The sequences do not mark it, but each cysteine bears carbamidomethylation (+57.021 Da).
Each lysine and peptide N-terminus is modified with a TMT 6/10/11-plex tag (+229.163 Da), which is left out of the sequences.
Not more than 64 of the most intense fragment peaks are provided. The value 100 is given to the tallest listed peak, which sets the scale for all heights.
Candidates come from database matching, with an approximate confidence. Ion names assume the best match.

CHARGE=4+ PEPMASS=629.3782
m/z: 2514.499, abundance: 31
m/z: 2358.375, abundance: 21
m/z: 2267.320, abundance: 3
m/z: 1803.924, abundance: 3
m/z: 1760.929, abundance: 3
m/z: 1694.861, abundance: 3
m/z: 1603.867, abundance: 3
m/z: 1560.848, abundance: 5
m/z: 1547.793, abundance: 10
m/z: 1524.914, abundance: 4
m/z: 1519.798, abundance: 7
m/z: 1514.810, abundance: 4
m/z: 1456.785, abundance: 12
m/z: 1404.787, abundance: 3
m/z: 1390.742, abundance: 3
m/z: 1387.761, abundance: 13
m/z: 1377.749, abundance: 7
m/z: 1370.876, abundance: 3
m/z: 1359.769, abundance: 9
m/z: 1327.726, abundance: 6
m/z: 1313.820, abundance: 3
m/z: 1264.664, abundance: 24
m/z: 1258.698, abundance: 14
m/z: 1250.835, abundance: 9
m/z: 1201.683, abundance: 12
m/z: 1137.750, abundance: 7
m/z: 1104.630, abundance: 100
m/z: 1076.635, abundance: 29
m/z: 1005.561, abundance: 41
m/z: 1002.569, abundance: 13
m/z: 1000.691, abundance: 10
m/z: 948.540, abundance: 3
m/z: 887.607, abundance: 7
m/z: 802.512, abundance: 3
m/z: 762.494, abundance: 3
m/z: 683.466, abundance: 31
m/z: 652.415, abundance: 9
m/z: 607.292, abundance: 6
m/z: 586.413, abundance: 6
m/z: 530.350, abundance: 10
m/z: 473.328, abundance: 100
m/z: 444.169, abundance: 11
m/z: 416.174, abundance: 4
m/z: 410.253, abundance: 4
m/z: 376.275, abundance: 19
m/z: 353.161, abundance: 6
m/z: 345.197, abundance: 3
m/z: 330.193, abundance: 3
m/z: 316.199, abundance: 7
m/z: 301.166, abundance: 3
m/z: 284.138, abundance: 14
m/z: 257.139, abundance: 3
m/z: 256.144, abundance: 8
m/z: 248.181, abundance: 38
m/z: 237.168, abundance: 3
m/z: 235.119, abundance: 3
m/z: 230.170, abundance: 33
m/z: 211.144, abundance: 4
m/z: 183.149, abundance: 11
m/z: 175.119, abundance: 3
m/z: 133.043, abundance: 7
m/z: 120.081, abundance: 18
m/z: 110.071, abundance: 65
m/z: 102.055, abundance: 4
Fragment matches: 376.275 -> y1 +K | 473.328 -> y2 +P | 237.168 -> y2(2+) | 586.413 -> y3 +L | 1137.750 -> y6 +KGH | 1250.835 -> y7 +L | 1264.664 -> b11 | 1377.749 -> b12 +L | 2514.499 -> precursor | 102.055 -> E immonium | 110.071 -> H immonium | 230.170 -> cleaved tag
Candidates, best first: {"LPEGQVPEGAGLKGHLPK": "highly likely"}
Modifications: only the fixed ones
Molecular formula: C106[13C]12H195N26[15N]3O30
Calculated mass: 2513.4938 Da
Precursor mass error: -4.0 ppm
Matched intensity: 36%
Backbone bonds with an ion: 5 of 17
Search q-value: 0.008
Protein: Protein AHNAK2 (AHNAK2, Q8IVF2)
Location: 1891-1908
Species: Homo sapiens

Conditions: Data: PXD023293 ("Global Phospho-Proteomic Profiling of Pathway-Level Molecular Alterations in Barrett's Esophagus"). This sample is of Homo sapiens origin. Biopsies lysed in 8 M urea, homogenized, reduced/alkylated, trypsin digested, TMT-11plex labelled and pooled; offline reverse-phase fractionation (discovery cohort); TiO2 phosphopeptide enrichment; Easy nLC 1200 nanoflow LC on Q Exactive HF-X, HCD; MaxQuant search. Recorded for this sample: material: esophageal biopsy; multiplexed: Barrett's esophagus, paired adjacent normal and non-Barrett's control biopsies. The enzyme used for digestion was trypsin. Recorded on Q Exactive HF-X. Processing: isotope clusters collapsed and converted to charge 1; other peaks left as measured.